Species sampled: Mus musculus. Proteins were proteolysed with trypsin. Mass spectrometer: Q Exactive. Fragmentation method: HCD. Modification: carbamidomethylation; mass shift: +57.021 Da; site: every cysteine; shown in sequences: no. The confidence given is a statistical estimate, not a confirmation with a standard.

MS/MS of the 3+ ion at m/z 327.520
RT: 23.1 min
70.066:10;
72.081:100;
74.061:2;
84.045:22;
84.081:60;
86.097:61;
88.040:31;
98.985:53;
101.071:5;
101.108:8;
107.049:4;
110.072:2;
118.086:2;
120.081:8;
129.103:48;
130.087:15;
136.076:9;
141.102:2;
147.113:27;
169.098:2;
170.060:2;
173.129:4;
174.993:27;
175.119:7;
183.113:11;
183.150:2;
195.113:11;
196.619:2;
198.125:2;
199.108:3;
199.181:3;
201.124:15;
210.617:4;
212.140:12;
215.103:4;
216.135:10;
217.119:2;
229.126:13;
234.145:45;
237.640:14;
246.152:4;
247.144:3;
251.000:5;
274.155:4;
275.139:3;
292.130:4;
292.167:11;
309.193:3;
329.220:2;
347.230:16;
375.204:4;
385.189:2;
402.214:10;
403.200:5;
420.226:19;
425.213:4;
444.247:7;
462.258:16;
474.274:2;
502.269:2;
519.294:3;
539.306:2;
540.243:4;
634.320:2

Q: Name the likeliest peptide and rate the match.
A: KYQVDLSK, probability 99%

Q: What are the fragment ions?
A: 147.113 (y1); 74.061 (y1 2+); 234.145 (y2); 347.230 (y3); 462.258 (y4); 292.167 (b2); 420.226 (b3); 210.617 (b3 2+); 519.294 (b4); 634.320 (b5); 129.103 (y1-H2O); 130.087 (y1-NH3); 216.135 (y2-H2O); 217.119 (y2-NH3); 329.220 (y3-H2O); 444.247 (y4-H2O); 274.155 (b2-H2O); 275.139 (b2-NH3); 402.214 (b3-H2O); 403.200 (b3-NH3); 502.269 (b4-NH3); 101.108 (a1); 173.129 (int. LS-CO); 183.113 (int. LS-H2O); 201.124 (int. LS); 215.103 (int. VD); 292.130 (int. YQ); 72.081 (imm(V)); 84.045 (imm(Q-NH3)); 84.081 (imm(K-NH3)); 86.097 (imm(L/I)); 88.040 (imm(D)); 101.071 (imm(Q)); 136.076 (imm(Y))

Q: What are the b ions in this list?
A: b2, b3, b4 and b5.

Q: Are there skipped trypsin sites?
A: The chain stayed uncut after K1, which makes 1.